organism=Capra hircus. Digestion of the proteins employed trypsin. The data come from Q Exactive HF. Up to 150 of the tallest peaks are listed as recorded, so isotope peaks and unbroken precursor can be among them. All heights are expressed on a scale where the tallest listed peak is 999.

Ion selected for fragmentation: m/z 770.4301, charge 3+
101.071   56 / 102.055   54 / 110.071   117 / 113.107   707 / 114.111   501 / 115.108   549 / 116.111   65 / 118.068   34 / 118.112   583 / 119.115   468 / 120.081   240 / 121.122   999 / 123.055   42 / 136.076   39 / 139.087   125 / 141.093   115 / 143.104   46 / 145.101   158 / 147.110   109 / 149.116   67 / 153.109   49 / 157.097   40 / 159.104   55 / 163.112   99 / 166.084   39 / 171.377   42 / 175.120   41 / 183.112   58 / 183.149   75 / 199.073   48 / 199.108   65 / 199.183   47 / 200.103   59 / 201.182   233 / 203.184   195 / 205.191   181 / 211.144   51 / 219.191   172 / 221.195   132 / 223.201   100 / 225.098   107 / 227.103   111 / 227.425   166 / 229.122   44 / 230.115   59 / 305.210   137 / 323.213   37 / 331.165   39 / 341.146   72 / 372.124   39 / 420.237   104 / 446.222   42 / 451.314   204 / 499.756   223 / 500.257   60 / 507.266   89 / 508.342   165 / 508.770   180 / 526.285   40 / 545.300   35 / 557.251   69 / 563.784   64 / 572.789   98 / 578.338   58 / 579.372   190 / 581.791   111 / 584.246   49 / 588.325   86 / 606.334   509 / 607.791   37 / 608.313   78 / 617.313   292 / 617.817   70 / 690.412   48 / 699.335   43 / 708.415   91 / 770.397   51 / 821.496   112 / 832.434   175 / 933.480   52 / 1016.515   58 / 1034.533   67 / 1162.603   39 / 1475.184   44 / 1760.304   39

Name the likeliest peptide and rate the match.
1. [iTRAQ8plex]-DSVPETTQAAAILEAGK[iTRAQ8plex] (99%)

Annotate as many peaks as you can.
y1 (451.314) | y2 (508.342) | y3 (579.372) | y4 (708.415) | y5 (821.496) | b1 (420.237) | b2 (507.266) | b3 (606.334) | b5 (832.434) | b6 (933.480) | b7 (1034.533) | b8 (1162.603) | y4-H2O (690.412) | b3-H2O (588.325) | b7-H2O (1016.515) | a3 (578.338) | int. PETTQ (557.251) | imm Q (101.071) | imm E (102.055) | whole tag (305.210) | tag reporter (113.107) | tag reporter (114.111) | tag reporter (115.108) | tag reporter (116.111) | tag reporter (118.112) | tag reporter (119.115) | tag reporter (121.122)

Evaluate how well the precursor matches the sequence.
The calculated m/z comes out at 770.4318, for an error of -2.2 ppm.

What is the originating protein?
Double-stranded RNA-specific adenosine deaminase (A0A8C2RUI7), residues 427 to 443; the same sequence is also encoded elsewhere (other genes: 3).